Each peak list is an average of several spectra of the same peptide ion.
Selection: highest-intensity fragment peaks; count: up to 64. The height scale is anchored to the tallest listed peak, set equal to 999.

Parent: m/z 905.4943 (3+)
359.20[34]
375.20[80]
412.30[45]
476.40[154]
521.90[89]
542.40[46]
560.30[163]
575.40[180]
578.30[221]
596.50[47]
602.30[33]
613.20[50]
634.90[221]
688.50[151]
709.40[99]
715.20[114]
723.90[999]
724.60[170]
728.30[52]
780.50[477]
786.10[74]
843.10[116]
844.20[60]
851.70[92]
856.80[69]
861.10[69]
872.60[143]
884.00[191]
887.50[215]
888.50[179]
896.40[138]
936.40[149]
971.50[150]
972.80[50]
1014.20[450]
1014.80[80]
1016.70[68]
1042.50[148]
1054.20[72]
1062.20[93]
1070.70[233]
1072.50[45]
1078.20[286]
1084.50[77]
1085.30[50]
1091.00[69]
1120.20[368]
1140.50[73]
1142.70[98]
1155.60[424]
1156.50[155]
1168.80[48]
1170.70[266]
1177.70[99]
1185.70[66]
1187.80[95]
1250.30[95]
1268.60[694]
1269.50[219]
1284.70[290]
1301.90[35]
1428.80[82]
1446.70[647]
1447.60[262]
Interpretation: ALEVM(ox)PSVQAILPGDYINVLVTDIK [99%]
Molecular formula: C123H204N28O38S
Explained peaks: 375.20 -> y3, 476.40 -> y4, 575.40 -> y5, 688.50 -> y6, 1014.80 -> y9, 1177.70 -> y10, 1446.70 -> y13, 723.90 -> y13 2+, 780.50 -> y14 2+, 872.60 -> y16 2+, 936.40 -> y17 2+, 1078.20 -> y20 2+, 560.30 -> b5, 971.50 -> b9, 1042.50 -> b10, 521.90 -> b10 2+, 1155.60 -> b11, 1268.60 -> b12, 634.90 -> b12 2+, 1014.20 -> b19 2+, 1070.70 -> b20 2+, 1120.20 -> b21 2+, 1170.70 -> b22 2+, 1284.70 -> b24 2+, 1428.80 -> y13-H2O, 1142.70 -> y21-H2O 2+, 542.40 -> b5-H2O, 1156.50 -> b11 isotope, 1269.50 -> b12 isotope, 1447.60 -> y13 isotope

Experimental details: The biological material was derived from Schizosaccharomyces pombe. Fragmented by CID. Expect fragment mass errors of up to 0.5 m/z.